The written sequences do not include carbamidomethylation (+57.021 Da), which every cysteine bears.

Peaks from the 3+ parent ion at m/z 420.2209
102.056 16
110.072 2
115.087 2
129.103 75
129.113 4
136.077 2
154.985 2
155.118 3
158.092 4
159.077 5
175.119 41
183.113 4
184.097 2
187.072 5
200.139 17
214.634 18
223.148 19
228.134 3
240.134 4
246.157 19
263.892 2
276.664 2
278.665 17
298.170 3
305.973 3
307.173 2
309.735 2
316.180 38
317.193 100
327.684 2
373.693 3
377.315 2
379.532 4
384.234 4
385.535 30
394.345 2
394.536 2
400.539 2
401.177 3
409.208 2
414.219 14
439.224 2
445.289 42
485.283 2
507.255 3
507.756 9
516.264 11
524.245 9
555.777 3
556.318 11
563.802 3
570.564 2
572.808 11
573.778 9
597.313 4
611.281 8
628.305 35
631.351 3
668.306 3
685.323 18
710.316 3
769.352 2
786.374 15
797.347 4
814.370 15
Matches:
* NLREDGEKAAR (confidence 0.99)
Chemical formula: C50H87N19O19 | Matched intensity: 73% | Cleavages seen: 10 of 10
Fragment assignments:
  175.12 y1
  246.16 y2
  317.19 y3
  445.29 y4
  223.15 y4++
  631.35 y6
  316.18 y6++
  373.69 y7++
  516.26 y9++
  572.81 y10++
  228.13 b2
  384.23 b3
  628.31 b5
  685.32 b6
  814.37 b7
  507.26 b9++
  158.09 y1-NH3
  214.63 y4-NH3++
  556.32 y5-H2O
  278.67 y5-H2O++
  307.17 y6-H2O++
  507.76 y9-NH3++
  563.80 y10-H2O++
  611.28 b5-NH3
  668.31 b6-NH3
  797.35 b7-NH3
  200.14 a2
  786.37 a7
  414.22 parent-H2O+++
  159.08 int GE-CO
  187.07 int GE
  401.18 int RED
  102.06 immonium E
  129.11 immonium R

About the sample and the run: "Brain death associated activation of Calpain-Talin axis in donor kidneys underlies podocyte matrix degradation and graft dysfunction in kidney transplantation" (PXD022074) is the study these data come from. The sample derives from Homo sapiens. Sample details: run type: fraction series; material: kidney cortex biopsy, pooled; fraction: gel slice 15. The protease used was trypsin. What were the spectra measured on? Q Exactive HF.